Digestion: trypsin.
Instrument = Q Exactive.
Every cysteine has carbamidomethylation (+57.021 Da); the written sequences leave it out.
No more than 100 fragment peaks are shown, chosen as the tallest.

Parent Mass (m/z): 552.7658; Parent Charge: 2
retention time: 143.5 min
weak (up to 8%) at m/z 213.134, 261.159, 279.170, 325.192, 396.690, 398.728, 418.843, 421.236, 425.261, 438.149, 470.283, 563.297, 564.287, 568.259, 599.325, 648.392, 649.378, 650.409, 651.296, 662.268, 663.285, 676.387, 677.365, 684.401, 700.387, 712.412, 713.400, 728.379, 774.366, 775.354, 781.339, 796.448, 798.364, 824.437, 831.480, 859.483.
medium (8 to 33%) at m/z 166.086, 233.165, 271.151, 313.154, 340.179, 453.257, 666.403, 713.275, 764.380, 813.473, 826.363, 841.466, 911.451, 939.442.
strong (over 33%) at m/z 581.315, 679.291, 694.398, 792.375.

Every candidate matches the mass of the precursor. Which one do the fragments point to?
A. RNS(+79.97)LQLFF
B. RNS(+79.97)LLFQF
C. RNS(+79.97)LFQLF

RNS(+79.97)LQLFF, choice A. Number of matched b and y ions: 8 for A, 4 for B and 6 for C.

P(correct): 99%
Ions assigned: {"y1": 166.086, "y2": 313.154, "b2": 271.151, "b3": 438.149, "b5": 679.291, "b6": 792.375, "b6++": 396.690, "b7": 939.442, "b4-H3PO4": 453.257, "b5-H3PO4": 581.315, "b5-NH3": 662.268, "b6-H3PO4": 694.398, "b6-H2O": 774.366, "b6-NH3": 775.354, "b7-H3PO4": 841.466, "b7-H3PO4++": 421.236, "a5": 651.296, "a6": 764.380, "a7": 911.451, "internal LF-CO": 233.165, "internal LF": 261.159}